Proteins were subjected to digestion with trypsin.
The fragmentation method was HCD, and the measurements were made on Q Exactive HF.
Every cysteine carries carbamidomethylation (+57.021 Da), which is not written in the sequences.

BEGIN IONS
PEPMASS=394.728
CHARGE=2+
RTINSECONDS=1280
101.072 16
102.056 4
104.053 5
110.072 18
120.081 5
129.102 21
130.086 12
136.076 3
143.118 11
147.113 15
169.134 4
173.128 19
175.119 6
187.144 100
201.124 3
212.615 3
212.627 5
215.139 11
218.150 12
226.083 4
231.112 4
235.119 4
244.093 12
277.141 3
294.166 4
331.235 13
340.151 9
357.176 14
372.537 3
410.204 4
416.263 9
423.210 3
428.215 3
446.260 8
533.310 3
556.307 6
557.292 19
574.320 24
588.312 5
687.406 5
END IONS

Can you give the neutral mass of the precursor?
The m/z less the proton mass (1.00728), all multiplied by 2, is 787.441 Da.

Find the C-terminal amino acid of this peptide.
K, that is, lysine.

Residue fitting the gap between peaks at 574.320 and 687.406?
The spacing of 113.086 matches leucine or isoleucine (L/I), whose residue mass is 113.084.

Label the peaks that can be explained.
y1 = 147.11; y2 = 218.15; y3 = 331.24; y4 = 446.26; y5 = 574.32; y6 = 687.41; b2 = 215.14; y1-H2O = 129.10; y1-NH3 = 130.09; y2-NH3 = 201.12; y5-H2O = 556.31; y5-NH3 = 557.29; a2 = 187.14; internal-QD = 244.09; internal-LQD = 357.18; internal-QDLA = 428.22; Q immonium = 101.07

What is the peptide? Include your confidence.
#1 TLQDLAK 99%

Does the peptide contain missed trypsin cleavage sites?
Missed cleavages: none.

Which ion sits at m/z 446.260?
m/z 446.260 is labelled y4, which refers to the last 4 residues (DLAK), charge 1+.